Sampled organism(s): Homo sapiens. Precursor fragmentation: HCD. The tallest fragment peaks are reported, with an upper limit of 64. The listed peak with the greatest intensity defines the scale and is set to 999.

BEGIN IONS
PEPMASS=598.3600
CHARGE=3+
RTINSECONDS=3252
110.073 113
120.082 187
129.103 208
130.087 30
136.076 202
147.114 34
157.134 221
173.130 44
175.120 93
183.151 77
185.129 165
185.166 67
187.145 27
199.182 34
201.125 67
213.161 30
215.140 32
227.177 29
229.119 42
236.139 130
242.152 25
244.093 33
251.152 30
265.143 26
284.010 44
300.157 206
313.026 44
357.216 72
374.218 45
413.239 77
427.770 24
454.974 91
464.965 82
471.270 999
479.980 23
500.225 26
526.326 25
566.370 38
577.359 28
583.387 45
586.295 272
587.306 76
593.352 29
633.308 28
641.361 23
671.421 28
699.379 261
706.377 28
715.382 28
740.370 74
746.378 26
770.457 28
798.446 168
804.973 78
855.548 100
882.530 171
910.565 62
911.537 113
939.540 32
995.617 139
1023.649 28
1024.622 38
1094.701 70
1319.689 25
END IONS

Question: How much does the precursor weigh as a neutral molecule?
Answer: 1792.058 Da [(m/z − 1.00728) × 3].

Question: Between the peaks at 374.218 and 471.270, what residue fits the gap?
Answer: Taking the difference yields 97.052, in agreement with proline (P), residue mass 97.053.

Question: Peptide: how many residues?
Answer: 16 residues long.

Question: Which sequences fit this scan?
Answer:
1. ALDLIDKLLVLDPAQR 0.99

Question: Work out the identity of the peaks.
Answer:
  471.270 y4
  586.295 y5
  699.379 y6
  157.134 a2
  300.157 b3
  882.530 b8
  798.446 y7
  185.129 b2
  995.617 b9
  236.139 y4²⁺
  911.537 y8
  175.120 y1
  804.973 y14²⁺
  413.239 b4
  357.216 IDK internal
  1094.701 b10
  201.125 LD-CO internal
  185.166 LV-CO internal
  374.218 y3
  229.119 LD internal
  1024.622 y9
  199.182 LI-CO internal
  213.161 LV internal
  227.177 LI internal
  526.326 b5
  641.361 b6

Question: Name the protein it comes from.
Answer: Cyclin-dependent kinase 9 (CDK9, P50750), residues 288 to 303.

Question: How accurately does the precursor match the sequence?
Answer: m/z (calc) = 598.3559; error = +6.9 ppm.